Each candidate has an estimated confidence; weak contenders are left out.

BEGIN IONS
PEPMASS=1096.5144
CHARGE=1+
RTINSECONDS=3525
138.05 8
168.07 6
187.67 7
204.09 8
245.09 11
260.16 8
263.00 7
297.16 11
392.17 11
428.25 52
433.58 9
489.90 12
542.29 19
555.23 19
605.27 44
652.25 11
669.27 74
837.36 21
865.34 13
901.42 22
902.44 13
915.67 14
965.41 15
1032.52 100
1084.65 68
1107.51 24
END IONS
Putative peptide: M(ox)PFYNPAQL [confident]
Modified residues: oxidation on M1; Formula: C51H73N11O14S; Precursor error: +1.1 ppm; Protein's organism: Homo sapiens; Neutral mass: 1095.507 Da; Order not shown by the fragments: M1-P2, P6-A7, Q8-L9
Labelled peaks:
1032.52  precursor-CH4SO
669.27  b5
428.25  y4
605.27  b5-CH4SO
901.42  b8-CH4SO
837.36  b7
542.29  y5
555.23  b4
245.09  b2
652.25  b5-NH3
297.16  int PAQ
392.17  b3
260.16  y2

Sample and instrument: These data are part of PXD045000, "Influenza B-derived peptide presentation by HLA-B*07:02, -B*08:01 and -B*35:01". Taxon: Homo sapiens. The study identifies influenza B virus peptides presented by HLA-B*07:02, -B*08:01 and -B*35:01, using C1R B-lymphoblastoid cells transfected with each allele, infected with influenza B or left uninfected, and profiling HLA class I immunopeptidomes. This deposit holds the uninfected C1R.B*07:02 and C1R.B*35:01 samples, each split into 9 peptide fraction pools. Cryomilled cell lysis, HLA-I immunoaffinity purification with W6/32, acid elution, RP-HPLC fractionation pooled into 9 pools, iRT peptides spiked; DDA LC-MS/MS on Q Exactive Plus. Conditions of this sample: strain: C1R.B*07:02; material: B-lymphoblastoid cells; genotype: transfected with HLA-B*07:02; treatment: uninfected; extract: HLA class I peptides immunopurified with W6/32 antibody; fraction: pool 5. The experiment did not involve protease digestion of the sample.